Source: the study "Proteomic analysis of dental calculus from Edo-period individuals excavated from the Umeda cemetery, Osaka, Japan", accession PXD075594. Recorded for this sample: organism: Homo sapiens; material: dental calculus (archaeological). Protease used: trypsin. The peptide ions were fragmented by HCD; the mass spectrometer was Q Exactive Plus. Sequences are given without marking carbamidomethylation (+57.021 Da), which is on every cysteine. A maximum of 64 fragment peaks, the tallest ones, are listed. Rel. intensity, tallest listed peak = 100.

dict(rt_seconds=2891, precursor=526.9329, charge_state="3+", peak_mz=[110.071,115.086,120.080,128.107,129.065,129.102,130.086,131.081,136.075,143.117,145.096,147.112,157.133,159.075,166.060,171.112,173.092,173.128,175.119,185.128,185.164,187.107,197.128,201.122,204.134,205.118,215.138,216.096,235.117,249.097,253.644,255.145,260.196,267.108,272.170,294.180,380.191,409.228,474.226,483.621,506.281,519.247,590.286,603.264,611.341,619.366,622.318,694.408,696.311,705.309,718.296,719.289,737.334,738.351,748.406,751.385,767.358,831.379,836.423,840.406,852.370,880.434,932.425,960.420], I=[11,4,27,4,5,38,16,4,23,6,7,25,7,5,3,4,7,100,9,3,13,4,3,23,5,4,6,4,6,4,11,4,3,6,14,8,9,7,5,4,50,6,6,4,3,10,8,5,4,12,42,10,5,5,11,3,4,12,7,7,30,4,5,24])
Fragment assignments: y1 = 175.119, y2 = 272.170, y3 = 409.228, y3(2+) = 205.118, y4 = 506.281, y4(2+) = 253.644, y5 = 619.366, y6 = 748.406, b4 = 474.226, b5 = 603.264, b6 = 718.296, b7 = 831.379, b8 = 960.420, y2-NH3 = 255.145, a8 = 932.425, immonium H = 110.071
Peptide candidates:
#1 RTSEEDIELPHPR (confidence 0.99)
Molecular formula: C66H107N21O24
Calculated monoisotopic mass: 1577.7798 Da
Mass error: -1.8 ppm
Share of listed intensity explained: 31%
Observed mass: 1577.777 Da